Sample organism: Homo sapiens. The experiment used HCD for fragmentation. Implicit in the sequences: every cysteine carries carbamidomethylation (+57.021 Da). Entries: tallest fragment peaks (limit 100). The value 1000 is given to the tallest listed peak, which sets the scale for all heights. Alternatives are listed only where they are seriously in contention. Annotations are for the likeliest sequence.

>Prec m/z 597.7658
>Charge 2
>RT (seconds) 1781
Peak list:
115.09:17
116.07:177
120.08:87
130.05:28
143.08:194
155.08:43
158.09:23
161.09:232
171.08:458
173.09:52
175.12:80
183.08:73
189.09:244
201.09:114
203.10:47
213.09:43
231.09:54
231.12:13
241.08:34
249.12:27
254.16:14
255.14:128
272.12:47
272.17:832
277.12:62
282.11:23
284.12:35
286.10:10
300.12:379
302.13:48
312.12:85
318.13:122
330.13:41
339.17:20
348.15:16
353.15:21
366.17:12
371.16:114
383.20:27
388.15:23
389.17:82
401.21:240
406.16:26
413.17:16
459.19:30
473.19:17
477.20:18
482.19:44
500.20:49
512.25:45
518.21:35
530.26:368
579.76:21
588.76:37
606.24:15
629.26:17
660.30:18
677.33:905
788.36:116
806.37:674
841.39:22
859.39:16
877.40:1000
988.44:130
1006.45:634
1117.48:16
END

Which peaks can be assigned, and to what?
175.12: y1 +R | 272.17: y2 +P | 401.21: y3 +E | 530.26: y4 +E | 677.33: y5 +F | 339.17: y5^2 | 806.37: y6 +E | 877.40: y7 +A | 1006.45: y8 +E | 189.09: b2 +ST | 318.13: b3 +E | 389.17: b4 +A | 518.21: b5 +E | 158.09: y1-NH3 | 254.16: y2-H2O | 255.14: y2-NH3 | 383.20: y3-H2O | 512.25: y4-H2O | 660.30: y5-NH3 | 788.36: y6-H2O | 859.39: y7-H2O | 988.44: y8-H2O | 171.08: b2-H2O | 300.12: b3-H2O | 371.16: b4-H2O | 500.20: b5-H2O | 161.09: a2 | 588.76: parent-H2O^2 | 173.09: int EA-CO | 183.08: int EA-H2O | 201.09: int EA | 249.12: int EF-CO | 277.12: int EF | 284.12: int TEA-H2O | 302.13: int TEA | 312.12: int EAE-H2O | 330.13: int EAE | 348.15: int AEF | 388.15: int EFE-H2O | 406.16: int EFE | 477.20: int EAEF | 120.08: immonium F

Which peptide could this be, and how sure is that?
#1 STEAEFEEPR - near certain, 99%

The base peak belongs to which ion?
You are looking at y7 at m/z 877.40, which corresponds to the last 7 residues (AEFEEPR), charge 1+.

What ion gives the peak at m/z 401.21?
m/z 401.21 is due to y3, that is, the last 3 residues (EPR), charge 1+.

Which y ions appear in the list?
y1, y2, y3, y4, y5, y6, y7 and y8.